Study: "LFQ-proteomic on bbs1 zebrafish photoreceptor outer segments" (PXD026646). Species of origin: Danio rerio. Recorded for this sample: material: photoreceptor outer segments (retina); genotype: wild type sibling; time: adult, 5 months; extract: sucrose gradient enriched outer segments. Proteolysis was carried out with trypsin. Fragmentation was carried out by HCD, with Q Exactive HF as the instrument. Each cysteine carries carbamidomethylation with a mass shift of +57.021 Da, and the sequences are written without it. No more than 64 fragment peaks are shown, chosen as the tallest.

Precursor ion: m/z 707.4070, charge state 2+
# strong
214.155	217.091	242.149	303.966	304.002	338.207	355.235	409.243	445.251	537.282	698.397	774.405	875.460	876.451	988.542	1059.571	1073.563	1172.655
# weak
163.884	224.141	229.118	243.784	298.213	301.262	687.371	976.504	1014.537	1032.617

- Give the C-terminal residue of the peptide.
  R, arginine.

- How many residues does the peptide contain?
  Residue count: 13.

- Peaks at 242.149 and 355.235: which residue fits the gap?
  Subtraction gives 113.086, which matches the residue mass of leucine or isoleucine (L/I) (113.084).

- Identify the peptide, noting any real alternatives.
  QLLALTSELAQAR - 99%

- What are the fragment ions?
  a2 214.155
b2-18 224.141
b2 242.149
LLA internal 298.213
b3-17 338.207
b3 355.235
b4-17 409.243
y4 445.251
y6 687.371
prec-18(2+) 698.397
y7 774.405
y8 875.460
y9 988.542
y10 1059.571
y11 1172.655

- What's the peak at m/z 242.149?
  At m/z 242.149: b2, corresponding to the first 2 residues (QL), charge 1+.

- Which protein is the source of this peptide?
  Ezrin b isoform X1 (ezrb, A0AC58I3R5), residues 527 to 539.